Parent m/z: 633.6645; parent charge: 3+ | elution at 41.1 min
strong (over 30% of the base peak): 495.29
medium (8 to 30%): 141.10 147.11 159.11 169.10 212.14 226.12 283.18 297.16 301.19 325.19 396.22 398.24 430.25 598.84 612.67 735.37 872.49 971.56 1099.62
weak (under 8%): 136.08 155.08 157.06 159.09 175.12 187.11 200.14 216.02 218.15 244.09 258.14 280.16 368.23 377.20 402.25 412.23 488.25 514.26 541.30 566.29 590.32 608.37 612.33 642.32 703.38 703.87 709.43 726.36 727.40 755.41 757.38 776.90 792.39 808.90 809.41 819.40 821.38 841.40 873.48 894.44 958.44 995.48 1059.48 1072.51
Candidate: [Delta:H(2)C(2)]-AGKFPSLLTHNENM[Oxidation]VAK - good, 85%
PTMs: an acetaldehyde adduct on the N-terminus and oxidation on M14
Error: -0.2 ppm
Share of listed intensity explained: 24%
Bonds covered: 9 of 16
From protein: Large ribosomal subunit protein uL1 (Rpl10a, P53026)
Explained peaks: 147.11 (y1 +K), 218.15 (y2 +A), 159.11 (y3²⁺ +V), 821.38 (y7), 958.44 (y8 +H), 1059.48 (y9 +T), 735.37 (y13²⁺), 808.90 (y14²⁺ +F), 155.08 (b2 +[Delta:H(2)C(2)]-AG), 283.18 (b3 +K), 430.25 (b4 +F), 200.14 (y2-H2O), 757.38 (y7-CH4SO), 894.44 (y8-CH4SO), 726.36 (y13-H2O²⁺), 412.23 (b4-H2O), 402.25 (a4), 612.33 (parent-CH4SO³⁺), 612.67 (parent-CH4SO³⁺ M+1), 809.41 (y14²⁺ M+1)

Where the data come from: The sample was taken from Mus musculus. The proteins underwent trypsin digestion. Peptides were fragmented with HCD and the spectra were recorded on Q Exactive HF.